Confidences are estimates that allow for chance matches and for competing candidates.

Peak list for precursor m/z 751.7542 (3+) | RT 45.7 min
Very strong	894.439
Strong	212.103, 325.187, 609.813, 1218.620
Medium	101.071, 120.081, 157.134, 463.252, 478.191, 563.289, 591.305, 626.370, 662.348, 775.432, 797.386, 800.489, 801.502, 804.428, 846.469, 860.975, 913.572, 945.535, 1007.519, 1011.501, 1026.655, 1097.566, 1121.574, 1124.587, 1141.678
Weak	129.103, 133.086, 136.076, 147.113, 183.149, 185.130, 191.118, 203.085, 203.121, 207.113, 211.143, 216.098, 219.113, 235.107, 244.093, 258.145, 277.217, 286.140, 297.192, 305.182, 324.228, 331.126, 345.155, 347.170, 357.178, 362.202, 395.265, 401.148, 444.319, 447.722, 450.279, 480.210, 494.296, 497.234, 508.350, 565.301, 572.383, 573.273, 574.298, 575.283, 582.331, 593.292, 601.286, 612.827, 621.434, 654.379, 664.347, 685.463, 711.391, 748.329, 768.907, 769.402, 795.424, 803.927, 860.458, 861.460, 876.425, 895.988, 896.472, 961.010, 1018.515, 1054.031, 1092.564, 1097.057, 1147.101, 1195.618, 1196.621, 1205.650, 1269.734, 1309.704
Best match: AIPILLNEDTDLVALAQTGTGK (firm)
Modifications: none
Chemical formula: C99H169N25O34
Precursor error: +6.4 ppm
Backbone bonds with an ion: 14 of 21
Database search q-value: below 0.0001
Protein match: RNA helicase (Celly_0324, F0RHQ0)
Residues: 32-53
Order taken from the database: A1-I2, P3-I4, N7-D11, T20-G21
Assigned peaks:
ion	m/z
y1	147.11
y3	305.18
y4	362.20
y5	463.25
y6	591.31
y7	662.35
y8	775.43
y9	846.47
y10	945.54
b2	185.13
b4	395.27
b5	508.35
b6	621.43
b11	1195.62
y1-H2O	129.10
a2	157.13
imm Q	101.07
b11 isotope	1196.62
Likely interfering peptide: DGLPNIPGMDSLFK, charge 2, m/z 752.38; its peaks: b3 286.14, y4 494.30, b5 497.23, y7 797.39, y8 894.44, y9 1007.52, y10 1121.57, y11 1218.62

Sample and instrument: The study covers Cellulophaga lytica and Pseudosulfitobacter pseudonitzschiae. Recorded for this sample: material: cells from agar colonies; medium: RMAR agar (1.2% agar). Digestion of the proteins employed trypsin. The instrument was Orbitrap Exploris 480, and the fragmentation method was HCD.